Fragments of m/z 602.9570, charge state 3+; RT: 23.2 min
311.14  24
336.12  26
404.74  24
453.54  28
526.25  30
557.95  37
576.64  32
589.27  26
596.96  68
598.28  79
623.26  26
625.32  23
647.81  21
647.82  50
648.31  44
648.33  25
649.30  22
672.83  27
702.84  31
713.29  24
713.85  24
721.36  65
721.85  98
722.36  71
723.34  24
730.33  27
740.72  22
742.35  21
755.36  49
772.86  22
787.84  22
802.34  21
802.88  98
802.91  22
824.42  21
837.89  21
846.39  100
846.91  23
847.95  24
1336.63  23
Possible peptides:
#1 PRKPEEVDDEVFYSP | fairly high
Mods: none | Molecular formula: C81H119N19O28 | Calculated mass: 1805.8472 Da | Mass error: +1.1 ppm | Matched intensity: 38% | Protein's organism: Mus musculus | Precursor neutral mass: 1805.849 Da | Order not shown by the fragments: P1-E10
Ion assignments: 589.27: b10-H2O++, 596.96: p-H2O+++, 598.28: b10++, 647.82: b11++, 721.36: b12++, 723.34: y6-H2O, 802.88: b13++, 837.89: b14-NH3++, 846.39: b14++, 846.91: y14-NH3++

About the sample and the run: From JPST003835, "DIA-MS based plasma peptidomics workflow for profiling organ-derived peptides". The analysed material came from Mus musculus. The sample: material: liver; extract: endogenous peptide extract. The peptides were measured without protease digestion. Data were collected on timsTOF HT.